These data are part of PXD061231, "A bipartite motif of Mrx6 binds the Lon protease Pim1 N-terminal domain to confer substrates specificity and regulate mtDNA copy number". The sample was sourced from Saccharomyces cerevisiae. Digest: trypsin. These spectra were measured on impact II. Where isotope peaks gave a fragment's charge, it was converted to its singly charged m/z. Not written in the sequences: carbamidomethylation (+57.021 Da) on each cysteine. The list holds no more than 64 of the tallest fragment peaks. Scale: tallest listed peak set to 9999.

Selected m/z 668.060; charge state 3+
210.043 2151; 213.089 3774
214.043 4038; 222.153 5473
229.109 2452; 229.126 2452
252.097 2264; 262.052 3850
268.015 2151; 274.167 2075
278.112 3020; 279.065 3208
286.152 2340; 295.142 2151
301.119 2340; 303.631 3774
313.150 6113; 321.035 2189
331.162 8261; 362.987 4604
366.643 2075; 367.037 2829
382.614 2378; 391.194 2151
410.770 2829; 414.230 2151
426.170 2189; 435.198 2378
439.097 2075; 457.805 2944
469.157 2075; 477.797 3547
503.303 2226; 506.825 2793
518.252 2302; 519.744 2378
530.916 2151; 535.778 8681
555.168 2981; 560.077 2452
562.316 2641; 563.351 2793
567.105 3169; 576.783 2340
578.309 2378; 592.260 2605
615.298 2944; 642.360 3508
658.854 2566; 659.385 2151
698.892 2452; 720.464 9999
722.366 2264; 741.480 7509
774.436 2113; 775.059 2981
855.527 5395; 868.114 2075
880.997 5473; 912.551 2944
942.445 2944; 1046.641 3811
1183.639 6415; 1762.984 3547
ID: LKPPDEIYNIVLLSLFK
Confidence: 0.90
Formula: C97H156N20O25; Monoisotopic mass: 2001.1551 Da; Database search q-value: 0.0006; Protein: Ribonuclease P protein component, mitochondrial (RPM2, Q02773); Position in protein: 261-277; Organism: Saccharomyces cerevisiae; Order not shown by the fragments: L1-K2, P3-Y8, L12-K17
Ions assigned: {"y6": 720.464, "y9": 1046.641, "y15++": 880.997, "b9++": 535.778, "b10": 1183.639, "y8-H2O++": 457.805}